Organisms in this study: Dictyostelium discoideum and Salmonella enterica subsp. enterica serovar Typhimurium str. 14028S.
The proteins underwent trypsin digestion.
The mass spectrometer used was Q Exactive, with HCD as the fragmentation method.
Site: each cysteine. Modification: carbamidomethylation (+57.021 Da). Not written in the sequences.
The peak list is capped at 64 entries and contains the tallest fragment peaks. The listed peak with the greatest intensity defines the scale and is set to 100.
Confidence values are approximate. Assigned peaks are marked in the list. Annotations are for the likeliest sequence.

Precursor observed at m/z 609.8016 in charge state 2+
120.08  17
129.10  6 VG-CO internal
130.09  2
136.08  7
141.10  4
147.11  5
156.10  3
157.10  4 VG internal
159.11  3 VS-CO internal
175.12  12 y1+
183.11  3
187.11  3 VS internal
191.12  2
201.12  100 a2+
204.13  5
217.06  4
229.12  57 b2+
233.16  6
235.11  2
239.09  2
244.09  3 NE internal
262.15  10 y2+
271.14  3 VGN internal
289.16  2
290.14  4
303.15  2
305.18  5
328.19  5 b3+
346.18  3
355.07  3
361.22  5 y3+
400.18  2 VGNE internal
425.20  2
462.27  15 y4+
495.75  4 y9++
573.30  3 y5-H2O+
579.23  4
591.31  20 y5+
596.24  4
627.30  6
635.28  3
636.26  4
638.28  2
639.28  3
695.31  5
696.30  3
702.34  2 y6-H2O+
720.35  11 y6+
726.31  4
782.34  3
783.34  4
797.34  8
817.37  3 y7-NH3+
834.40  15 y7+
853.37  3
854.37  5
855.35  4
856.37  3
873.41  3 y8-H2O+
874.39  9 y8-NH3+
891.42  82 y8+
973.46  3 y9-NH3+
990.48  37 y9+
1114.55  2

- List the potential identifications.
  DIVGNEETVSR (confident, 99%)

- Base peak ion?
  Assignment for m/z 201.12: a2+, i.e. the first 2 residues (DI), charge 1+, minus CO.

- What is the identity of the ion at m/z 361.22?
  m/z 361.22 = y3+; the last 3 residues (VSR), charge 1+.

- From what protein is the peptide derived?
  Probable replication factor C subunit 2 (rfc2, Q54E21, Dictyostelium discoideum), residues 33 to 43.